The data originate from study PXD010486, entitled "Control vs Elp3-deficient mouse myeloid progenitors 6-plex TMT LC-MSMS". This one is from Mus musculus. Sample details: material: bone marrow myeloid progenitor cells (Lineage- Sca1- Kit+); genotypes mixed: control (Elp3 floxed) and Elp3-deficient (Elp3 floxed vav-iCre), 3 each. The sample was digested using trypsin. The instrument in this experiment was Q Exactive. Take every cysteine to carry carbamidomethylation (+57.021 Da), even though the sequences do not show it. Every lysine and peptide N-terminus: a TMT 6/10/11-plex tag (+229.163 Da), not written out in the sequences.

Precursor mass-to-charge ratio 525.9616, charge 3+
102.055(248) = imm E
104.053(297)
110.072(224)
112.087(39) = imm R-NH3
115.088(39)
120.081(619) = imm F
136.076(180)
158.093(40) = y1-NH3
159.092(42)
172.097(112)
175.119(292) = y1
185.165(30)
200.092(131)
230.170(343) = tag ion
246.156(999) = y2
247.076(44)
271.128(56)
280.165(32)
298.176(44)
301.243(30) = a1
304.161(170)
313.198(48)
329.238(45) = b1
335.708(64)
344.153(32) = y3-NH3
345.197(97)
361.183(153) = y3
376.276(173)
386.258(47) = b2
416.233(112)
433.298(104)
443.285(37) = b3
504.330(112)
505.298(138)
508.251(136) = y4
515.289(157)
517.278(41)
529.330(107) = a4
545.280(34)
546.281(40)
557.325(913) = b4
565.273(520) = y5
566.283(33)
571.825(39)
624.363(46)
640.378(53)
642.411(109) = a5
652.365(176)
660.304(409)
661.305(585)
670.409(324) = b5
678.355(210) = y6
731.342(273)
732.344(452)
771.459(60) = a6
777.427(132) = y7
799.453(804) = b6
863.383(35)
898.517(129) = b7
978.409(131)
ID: VGGNIEVLGFN[Deamidated]AR (99%)
Chemical formula: C67[13C]4H115N18[15N]O21
Monoisotopic mass: 1574.8619 Da
Precursor error: +0.6 ppm
Cleavages seen: 12 of 12
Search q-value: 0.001
Observed mass: 1574.863 Da
Residues whose order the peaks leave open: none